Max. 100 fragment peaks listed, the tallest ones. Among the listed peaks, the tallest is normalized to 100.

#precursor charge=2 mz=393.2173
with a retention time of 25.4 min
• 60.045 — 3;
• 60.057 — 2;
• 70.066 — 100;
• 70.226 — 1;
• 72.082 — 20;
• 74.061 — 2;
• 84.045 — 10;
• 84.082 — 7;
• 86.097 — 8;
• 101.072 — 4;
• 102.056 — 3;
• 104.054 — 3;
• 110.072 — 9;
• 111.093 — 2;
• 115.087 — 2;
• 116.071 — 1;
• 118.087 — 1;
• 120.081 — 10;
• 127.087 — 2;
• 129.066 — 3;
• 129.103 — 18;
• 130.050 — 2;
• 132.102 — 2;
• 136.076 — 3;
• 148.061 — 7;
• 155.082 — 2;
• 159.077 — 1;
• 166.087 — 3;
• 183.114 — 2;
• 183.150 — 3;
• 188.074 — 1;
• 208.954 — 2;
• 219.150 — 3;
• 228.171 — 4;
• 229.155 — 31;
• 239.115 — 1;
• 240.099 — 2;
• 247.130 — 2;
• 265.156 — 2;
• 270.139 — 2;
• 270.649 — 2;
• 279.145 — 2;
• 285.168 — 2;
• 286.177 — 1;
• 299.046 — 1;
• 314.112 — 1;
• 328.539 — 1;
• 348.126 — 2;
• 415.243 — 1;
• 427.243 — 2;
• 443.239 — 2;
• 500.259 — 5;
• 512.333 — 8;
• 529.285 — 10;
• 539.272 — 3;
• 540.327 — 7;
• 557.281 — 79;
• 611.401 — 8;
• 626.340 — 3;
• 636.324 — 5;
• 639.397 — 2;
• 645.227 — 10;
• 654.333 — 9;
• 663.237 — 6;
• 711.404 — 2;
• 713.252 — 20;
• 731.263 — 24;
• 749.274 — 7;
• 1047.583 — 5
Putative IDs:
#1 GARASGGPL, probability 80%
#2 QQRSGPL, probability 20%
The fragments do not clearly separate these candidates.
Precursor neutral mass: 784.420 Da
Identified fragments (top candidate): 70.066 [Imm-P], 557.281 [b7], 229.155 [y2], 529.285 [a7], 654.333 [b8], 86.097 [Imm-L/I], 636.324 [b8-H2O], 500.259 [b6], 101.072 [a2], 626.340 [a8], 539.272 [b7-H2O], 60.045 [Imm-S], 129.066 [b2], 155.082 [internal GP], 285.168 [b3], 443.239 [b5], 127.087 [internal GP-CO], 279.145 [b7^2], 270.139 [b7-H2O^2], 132.102 [y1], 159.077 [internal AS], 415.243 [a5], 286.177 [y3]

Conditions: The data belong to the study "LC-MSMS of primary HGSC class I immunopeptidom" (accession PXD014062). The sample under study is from Homo sapiens. Conditions of this sample: material: ovarian tumor tissue; clinical group: high-grade serous ovarian carcinoma; extract: MHC class I immunoprecipitated peptides (W6/32). Keep in mind that nobody digested this sample with a protease before measuring it. The measurements were made on Q Exactive HF.